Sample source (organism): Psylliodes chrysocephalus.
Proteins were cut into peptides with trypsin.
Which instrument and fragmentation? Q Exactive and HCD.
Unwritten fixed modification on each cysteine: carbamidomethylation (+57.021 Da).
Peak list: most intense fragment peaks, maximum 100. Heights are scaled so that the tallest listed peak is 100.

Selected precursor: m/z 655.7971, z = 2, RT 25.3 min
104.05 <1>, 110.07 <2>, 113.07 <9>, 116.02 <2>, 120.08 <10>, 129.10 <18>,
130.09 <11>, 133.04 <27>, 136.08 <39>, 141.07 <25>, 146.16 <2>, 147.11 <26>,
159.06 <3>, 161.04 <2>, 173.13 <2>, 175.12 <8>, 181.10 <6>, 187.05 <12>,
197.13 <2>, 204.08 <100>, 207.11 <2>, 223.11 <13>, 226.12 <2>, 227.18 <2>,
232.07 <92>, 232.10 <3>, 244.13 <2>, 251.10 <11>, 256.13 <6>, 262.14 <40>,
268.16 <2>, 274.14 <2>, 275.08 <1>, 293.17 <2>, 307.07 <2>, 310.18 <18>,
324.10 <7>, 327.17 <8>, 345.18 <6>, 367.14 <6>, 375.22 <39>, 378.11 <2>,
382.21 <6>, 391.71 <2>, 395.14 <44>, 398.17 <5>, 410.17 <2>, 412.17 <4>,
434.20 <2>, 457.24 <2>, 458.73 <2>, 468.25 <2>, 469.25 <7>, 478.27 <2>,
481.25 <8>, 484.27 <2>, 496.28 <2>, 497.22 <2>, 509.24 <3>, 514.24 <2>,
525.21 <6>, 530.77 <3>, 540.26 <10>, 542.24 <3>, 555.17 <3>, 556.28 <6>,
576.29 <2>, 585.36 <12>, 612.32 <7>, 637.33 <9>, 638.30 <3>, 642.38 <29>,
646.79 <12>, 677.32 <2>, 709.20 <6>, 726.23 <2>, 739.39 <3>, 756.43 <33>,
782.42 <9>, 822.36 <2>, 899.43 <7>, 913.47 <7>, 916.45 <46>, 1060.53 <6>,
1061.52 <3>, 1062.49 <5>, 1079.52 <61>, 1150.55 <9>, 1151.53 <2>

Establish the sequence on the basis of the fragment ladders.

Charge 2+ and m/z 655.7971 put the neutral mass of the precursor at 1309.580 Da.

The y ions, taken from the C-terminus, build up from water plus a proton (19.018):
y1 147.11: +128.09 = K
y2 262.14: +115.03 = D
y3 375.22: +113.08 = L/I
y5 585.36: +210.14 = a gap, perhaps L/I + P
y6 642.38: +57.02 = G
y7 756.43: +114.05 = N
y8 916.45: +160.02 = C(+57.02)
y9 1079.52: +163.07 = Y
y10 1150.55: +71.03 = A
Spacing between the final y ion and MH+: 160.04 = C(+57.02)

b series, N-terminal residue first, counted from a proton (1.007):
b2 232.07: +231.06 = a gap, perhaps A + C(+57.02)
b3 395.14: +163.07 = Y
b4 555.17: +160.03 = C(+57.02)
b6 726.23: +171.06 = a gap, perhaps G + N

These singly charged ions give only part of the sequence: CAYCNG[210.14 Da]LDK. L stands for leucine or isoleucine, which have the same mass.

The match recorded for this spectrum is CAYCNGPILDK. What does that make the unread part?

- PI: calculated 210.137, observed 210.14
The whole peptide comes to 1309.579 Da, against 1309.580 measured.

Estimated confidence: almost certain, 99%
Marked peaks: 147.11 [y1]; 262.14 [y2]; 375.22 [y3]; 585.36 [y5]; 642.38 [y6]; 756.43 [y7]; 916.45 [y8]; 458.73 [y8++]; 1079.52 [y9]; 540.26 [y9++]; 1150.55 [y10]; 232.07 [b2]; 395.14 [b3]; 555.17 [b4]; 726.23 [b6]; 129.10 [y1-H2O]; 130.09 [y1-NH3]; 244.13 [y2-H2O]; 899.43 [y8-NH3]; 1062.49 [y9-NH3]; 709.20 [b6-NH3]; 133.04 [a1]; 204.08 [a2]; 367.14 [a3]; 646.79 [precursor-H2O++]; 227.18 [int(IL)]; 268.16 [int(GPI)]; 275.08 [int(CN)]; 324.10 [int(YC)]; 136.08 [imm. Y]